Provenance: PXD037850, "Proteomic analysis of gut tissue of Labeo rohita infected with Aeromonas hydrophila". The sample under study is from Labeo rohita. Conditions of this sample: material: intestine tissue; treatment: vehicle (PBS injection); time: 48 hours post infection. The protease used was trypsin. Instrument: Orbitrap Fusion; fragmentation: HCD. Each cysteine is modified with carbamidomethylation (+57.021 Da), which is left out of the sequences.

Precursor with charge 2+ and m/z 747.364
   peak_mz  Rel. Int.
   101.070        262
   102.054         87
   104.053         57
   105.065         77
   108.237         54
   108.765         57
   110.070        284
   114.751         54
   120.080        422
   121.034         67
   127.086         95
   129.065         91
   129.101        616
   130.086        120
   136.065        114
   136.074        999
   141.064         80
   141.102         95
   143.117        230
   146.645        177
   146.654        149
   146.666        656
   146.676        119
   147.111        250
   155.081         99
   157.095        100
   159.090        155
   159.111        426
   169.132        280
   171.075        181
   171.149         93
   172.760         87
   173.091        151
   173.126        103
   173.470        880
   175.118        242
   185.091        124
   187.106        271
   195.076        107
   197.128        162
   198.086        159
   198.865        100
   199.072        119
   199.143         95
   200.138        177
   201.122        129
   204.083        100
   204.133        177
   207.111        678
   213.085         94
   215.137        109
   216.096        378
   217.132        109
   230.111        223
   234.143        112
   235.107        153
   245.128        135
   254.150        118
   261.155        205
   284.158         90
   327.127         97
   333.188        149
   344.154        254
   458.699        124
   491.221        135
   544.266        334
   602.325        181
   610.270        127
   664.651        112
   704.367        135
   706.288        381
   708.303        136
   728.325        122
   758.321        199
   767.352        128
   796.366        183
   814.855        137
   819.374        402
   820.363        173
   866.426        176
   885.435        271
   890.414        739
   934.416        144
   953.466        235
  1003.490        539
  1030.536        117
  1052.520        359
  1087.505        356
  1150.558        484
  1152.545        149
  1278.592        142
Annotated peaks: y_1 at 175.12 | y_6 at 706.29 | y_7 at 819.37 | y_8 at 890.41 | y_9 at 1003.49 | y_10 at 1150.56 | b_2 at 216.10 | b_3 at 344.15 | b_4 at 491.22 | b_2-H2O at 198.09 | b_2-NH3 at 199.07 | b_3-NH3 at 327.13 | immonium Q at 101.07 | immonium F at 120.08
Match: SQQFLALCAQDGR (prob. 99%)
Monoisotopic mass: 1492.7093 Da; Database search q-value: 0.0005; Neutral mass: 1492.713 Da